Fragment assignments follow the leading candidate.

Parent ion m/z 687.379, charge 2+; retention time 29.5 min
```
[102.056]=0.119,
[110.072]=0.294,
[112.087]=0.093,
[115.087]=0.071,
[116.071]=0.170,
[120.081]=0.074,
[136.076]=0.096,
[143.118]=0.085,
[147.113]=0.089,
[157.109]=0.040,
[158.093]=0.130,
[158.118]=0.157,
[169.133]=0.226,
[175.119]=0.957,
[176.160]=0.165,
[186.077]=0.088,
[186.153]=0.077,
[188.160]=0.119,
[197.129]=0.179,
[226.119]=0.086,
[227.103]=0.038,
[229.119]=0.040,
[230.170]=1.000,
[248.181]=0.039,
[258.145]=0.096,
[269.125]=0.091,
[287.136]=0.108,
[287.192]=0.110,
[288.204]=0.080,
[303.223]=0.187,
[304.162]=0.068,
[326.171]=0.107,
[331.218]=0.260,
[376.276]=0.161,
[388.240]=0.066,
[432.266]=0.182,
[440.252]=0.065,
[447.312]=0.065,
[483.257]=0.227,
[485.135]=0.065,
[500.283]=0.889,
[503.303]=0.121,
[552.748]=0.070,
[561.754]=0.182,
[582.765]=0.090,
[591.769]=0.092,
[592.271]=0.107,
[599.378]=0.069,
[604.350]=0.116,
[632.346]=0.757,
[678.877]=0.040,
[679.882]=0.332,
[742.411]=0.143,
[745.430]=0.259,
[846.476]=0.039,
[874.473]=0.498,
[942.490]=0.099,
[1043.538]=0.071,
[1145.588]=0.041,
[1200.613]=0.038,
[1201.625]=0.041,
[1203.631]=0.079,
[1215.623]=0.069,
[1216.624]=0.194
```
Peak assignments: 102.056 is E immonium | 112.087 is R-NH3 immonium | 157.109 is y1-H2O | 158.093 is y1-NH3 | 169.133 is internal-PV-CO | 175.119 is y1 | 197.129 is internal-PV | 227.103 is internal-EP | 229.119 is internal-VE | 230.170 is whole tag | 287.136 is y2-NH3 | 303.223 is a1 | 304.162 is y2 | 326.171 is internal-EPV | 331.218 is b1 | 432.266 is b2 | 483.257 is y4-NH3 | 500.283 is y4 | 503.303 is b3 | 604.350 is a4 | 632.346 is b4 | 742.411 is y6 | 745.430 is b5 | 846.476 is a6 | 874.473 is b6 | 942.490 is y8 | 1043.538 is y9
Top hit: [+229.1629]-TTAEIEPVER [very strong, 99%]
Modified residues: a TMT 6/10/11-plex tag on the N-terminus | Monoisotopic mass: 1372.7401 Da | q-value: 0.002 | From protein: Titin (Ttn, A2ASS6) | Residues: 31220-31229 | Observed mass: 1372.743 Da | Cleavage: one end was not made by the enzyme

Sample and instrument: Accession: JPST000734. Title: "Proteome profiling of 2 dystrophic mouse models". Species: Mus musculus. Sample conditions: strain: C57BL/6 background; material: tibialis anterior muscle; health: mixed: healthy and Duchenne muscular dystrophy models; multiplexed genotypes: wild type, mdx, mdx52 (3 mice each); fraction: IEF fraction 36. Proteins were digested with trypsin. Recorded with HCD fragmentation (instrument: Q Exactive).